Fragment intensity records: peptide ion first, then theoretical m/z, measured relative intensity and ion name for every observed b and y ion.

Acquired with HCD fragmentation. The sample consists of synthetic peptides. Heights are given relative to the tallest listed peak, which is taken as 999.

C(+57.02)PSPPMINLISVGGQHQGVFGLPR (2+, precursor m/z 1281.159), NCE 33
#1 {175.119, 503} = y1
#2 {258.091, 389} = b2
#3 {272.172, 509} = y2
#4 {345.123, 720} = b3
#5 {442.277, 290} = y4
#6 {589.346, 292} = y5
#7 {1195.633, 310} = y11
#8 {1252.655, 670} = y12
#9 {1438.755, 999} = y14
#10 {1551.839, 529} = y15

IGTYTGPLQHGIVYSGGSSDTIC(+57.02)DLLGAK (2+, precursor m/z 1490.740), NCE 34
#1 {275.171, 999} = y3
#2 {388.255, 730} = y4
#3 {501.340, 848} = y5
#4 {1337.721, 614} = b13

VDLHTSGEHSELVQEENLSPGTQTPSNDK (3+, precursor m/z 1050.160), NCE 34
#1 {215.103, 59} = b2
#2 {463.215, 97} = y4
#3 {465.246, 135} = b4
#4 {560.267, 753} = y5
#5 {596.765, 322} = b11++
#6 {653.307, 295} = b12++
#7 {661.315, 242} = y6
#8 {766.871, 219} = b14++
#9 {789.374, 87} = y7
#10 {831.392, 79} = b15++
#11 {839.389, 135} = b8
#12 {895.913, 106} = b16++
#13 {947.443, 87} = y9
#14 {952.935, 121} = b17++
#15 {976.448, 103} = b9
#16 {1009.477, 91} = b18++
#17 {1044.496, 999} = y10
#18 {1131.528, 508} = y11
#19 {1192.523, 150} = b11
#20 {1244.612, 101} = y12
#21 {1305.607, 199} = b12
#22 {1404.675, 250} = b13
#23 {1532.734, 88} = b14

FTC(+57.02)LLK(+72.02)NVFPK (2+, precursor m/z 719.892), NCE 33
#1 {147.113, 387} = y1
#2 {244.166, 999} = y2
#3 {249.123, 162} = b2
#4 {391.234, 466} = y3
#5 {490.302, 51} = y4
#6 {604.345, 303} = y5
#7 {804.461, 589} = y6
#8 {917.545, 635} = y7
#9 {1030.630, 332} = y8

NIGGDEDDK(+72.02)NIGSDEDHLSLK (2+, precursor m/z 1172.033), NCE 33
#1 {147.113, 133} = y1
#2 {228.134, 244} = b2
#3 {347.229, 248} = y3
#4 {460.313, 177} = y4
#5 {597.372, 398} = y5
#6 {712.399, 100} = y6
#7 {841.441, 247} = y7
#8 {956.468, 130} = y8
#9 {1016.417, 235} = b9
#10 {1043.500, 234} = y9
#11 {1100.522, 999} = y10
#12 {1213.606, 377} = y11
#13 {1327.649, 405} = y12
#14 {1527.765, 190} = y13

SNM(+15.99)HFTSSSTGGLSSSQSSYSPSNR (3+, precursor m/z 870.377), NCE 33
#1 {175.119, 120} = y1
#2 {202.082, 42} = b2
#3 {289.162, 114} = y2
#4 {349.118, 44} = b3
#5 {376.194, 55} = y3
#6 {473.247, 860} = y4
#7 {486.177, 131} = b4
#8 {560.279, 617} = y5
#9 {605.743, 125} = b12++
#10 {633.245, 208} = b5
#11 {662.285, 50} = b13++
#12 {705.801, 51} = b14++
#13 {723.342, 433} = y6
#14 {734.293, 128} = b6
#15 {810.374, 580} = y7
#16 {821.325, 63} = b7
#17 {897.406, 999} = y8
#18 {908.357, 77} = b8
#19 {995.389, 47} = b9
#20 {1025.465, 341} = y9
#21 {1096.436, 50} = b10
#22 {1112.497, 421} = y10
#23 {1153.458, 45} = b11
#24 {1199.529, 394} = y11
#25 {1210.479, 389} = b12
#26 {1286.561, 459} = y12
#27 {1323.563, 174} = b13
#28 {1399.645, 34} = y13
#29 {1410.595, 34} = b14
#30 {1513.688, 54} = y15

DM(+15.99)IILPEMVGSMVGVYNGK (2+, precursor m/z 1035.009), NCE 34
#1 {147.113, 124} = y1
#2 {204.134, 119} = y2
#3 {263.070, 999} = b2
#4 {318.177, 118} = y3
#5 {376.154, 848} = b3
#6 {481.241, 251} = y4
#7 {489.238, 252} = b4
#8 {580.309, 85} = y5
#9 {637.330, 273} = y6
#10 {736.399, 161} = y7
#11 {867.439, 71} = y8
#12 {954.471, 54} = y9
#13 {959.458, 51} = b8
#14 {1011.493, 195} = y10
#15 {1467.697, 385} = y14
#16 {1580.781, 80} = y15

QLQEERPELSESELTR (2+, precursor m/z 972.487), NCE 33
#1 {175.119, 999} = y1
#2 {389.251, 460} = y3
#3 {605.325, 272} = y5
#4 {658.844, 371} = y11++
#5 {723.365, 384} = y12++
#6 {881.448, 276} = b7
#7 {934.484, 323} = y8
#8 {1160.579, 869} = y10
#9 {1339.649, 165} = b11
#10 {1555.724, 183} = b13

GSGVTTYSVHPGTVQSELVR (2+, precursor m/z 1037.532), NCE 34
#1 {175.119, 420} = y1
#2 {387.271, 66} = y3
#3 {402.198, 62} = b5
#4 {731.405, 85} = y6
#5 {988.542, 111} = y9
#6 {989.469, 175} = b10
#7 {1085.595, 999} = y10
#8 {1222.654, 377} = y11
#9 {1321.722, 101} = y12
#10 {1571.818, 90} = y14

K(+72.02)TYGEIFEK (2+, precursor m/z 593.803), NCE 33
#1 {147.113, 236} = y1
#2 {276.155, 166} = y2
#3 {302.171, 210} = b2
#4 {333.179, 51} = y5++
#5 {423.224, 488} = y3
#6 {443.221, 23} = y7++
#7 {465.234, 54} = b3
#8 {522.256, 18} = b4
#9 {536.308, 191} = y4
#10 {651.298, 43} = b5
#11 {665.350, 70} = y5
#12 {722.372, 368} = y6
#13 {764.383, 29} = b6
#14 {885.435, 999} = y7
#15 {911.451, 14} = b7
#16 {986.483, 441} = y8

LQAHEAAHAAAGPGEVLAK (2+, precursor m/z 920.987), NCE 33
#1 {147.113, 146} = y1
#2 {218.150, 238} = y2
#3 {242.150, 145} = b2
#4 {331.234, 194} = y3
#5 {430.302, 180} = y4
#6 {450.246, 128} = b4
#7 {536.270, 114} = b11++
#8 {564.781, 106} = b12++
#9 {579.289, 170} = b5
#10 {641.818, 114} = b14++
#11 {650.326, 100} = b6
#12 {706.339, 999} = b15++
#13 {713.419, 160} = y7
#14 {721.363, 264} = b7
#15 {755.873, 628} = b16++
#16 {764.897, 134} = y16++
#17 {770.441, 233} = y8
#18 {800.416, 182} = y17++
#19 {812.416, 164} = b17++
#20 {841.478, 205} = y9
#21 {858.422, 210} = b8
#22 {912.515, 165} = y10
#23 {929.459, 292} = b9
#24 {983.552, 258} = y11
#25 {1000.496, 343} = b10
#26 {1071.533, 352} = b11
#27 {1120.611, 314} = y12
#28 {1128.554, 305} = b12
#29 {1191.648, 146} = y13
#30 {1262.685, 181} = y14
#31 {1391.728, 184} = y15
#32 {1411.671, 207} = b15

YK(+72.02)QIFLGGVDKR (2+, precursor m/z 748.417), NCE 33
#1 {175.119, 262} = y1
#2 {303.214, 991} = y2
#3 {364.187, 819} = b2
#4 {372.722, 8} = y7++
#5 {418.241, 56} = y3
#6 {492.245, 642} = b3
#7 {517.309, 24} = y4
#8 {566.827, 33} = y10++
#9 {574.331, 76} = y5
#10 {605.329, 115} = b4
#11 {631.352, 612} = y6
#12 {666.885, 83} = y11++
#13 {744.436, 474} = y7
#14 {752.398, 38} = b5
#15 {865.482, 11} = b6
#16 {891.505, 999} = y8
#17 {1004.589, 591} = y9
#18 {1132.647, 804} = y10
#19 {1193.620, 11} = b10
#20 {1332.763, 21} = y11